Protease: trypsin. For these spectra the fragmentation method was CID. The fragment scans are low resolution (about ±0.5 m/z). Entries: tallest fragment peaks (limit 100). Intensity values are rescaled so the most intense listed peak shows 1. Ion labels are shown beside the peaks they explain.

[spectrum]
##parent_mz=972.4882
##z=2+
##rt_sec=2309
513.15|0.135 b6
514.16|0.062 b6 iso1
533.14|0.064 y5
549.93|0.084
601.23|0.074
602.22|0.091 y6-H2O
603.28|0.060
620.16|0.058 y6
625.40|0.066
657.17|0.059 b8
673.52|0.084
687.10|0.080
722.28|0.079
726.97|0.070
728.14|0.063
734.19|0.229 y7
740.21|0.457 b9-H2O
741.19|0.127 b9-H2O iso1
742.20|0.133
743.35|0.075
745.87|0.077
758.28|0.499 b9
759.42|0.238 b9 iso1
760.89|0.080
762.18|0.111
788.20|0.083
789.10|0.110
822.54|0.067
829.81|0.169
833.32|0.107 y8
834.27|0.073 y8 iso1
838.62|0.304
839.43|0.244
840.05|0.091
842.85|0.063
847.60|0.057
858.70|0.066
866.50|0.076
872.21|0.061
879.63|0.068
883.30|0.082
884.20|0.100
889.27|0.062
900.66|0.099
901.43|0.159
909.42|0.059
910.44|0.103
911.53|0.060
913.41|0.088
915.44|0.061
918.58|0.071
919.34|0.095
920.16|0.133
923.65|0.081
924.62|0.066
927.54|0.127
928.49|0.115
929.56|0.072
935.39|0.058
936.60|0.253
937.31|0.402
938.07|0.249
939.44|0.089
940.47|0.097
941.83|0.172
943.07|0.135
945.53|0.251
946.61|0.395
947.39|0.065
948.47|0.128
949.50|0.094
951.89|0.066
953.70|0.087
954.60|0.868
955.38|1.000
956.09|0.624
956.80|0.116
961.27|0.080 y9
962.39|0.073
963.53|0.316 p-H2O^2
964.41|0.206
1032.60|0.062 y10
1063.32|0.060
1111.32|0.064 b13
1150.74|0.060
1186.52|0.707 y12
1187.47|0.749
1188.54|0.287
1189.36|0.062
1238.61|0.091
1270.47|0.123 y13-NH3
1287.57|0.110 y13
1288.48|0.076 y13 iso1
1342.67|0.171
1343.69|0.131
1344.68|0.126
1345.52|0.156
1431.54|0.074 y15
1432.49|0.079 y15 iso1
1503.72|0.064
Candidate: DALAAASGTPGAQVNSGEVTK - 0.99
Modifications: none | Elemental formula: C80H134N24O32 | Theoretical neutral mass: 1942.9596 Da | Share of listed intensity explained: 25% | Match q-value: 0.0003 | Residues whose order the peaks leave open: D1-A6, S7-G8, P10-G11, G17-K21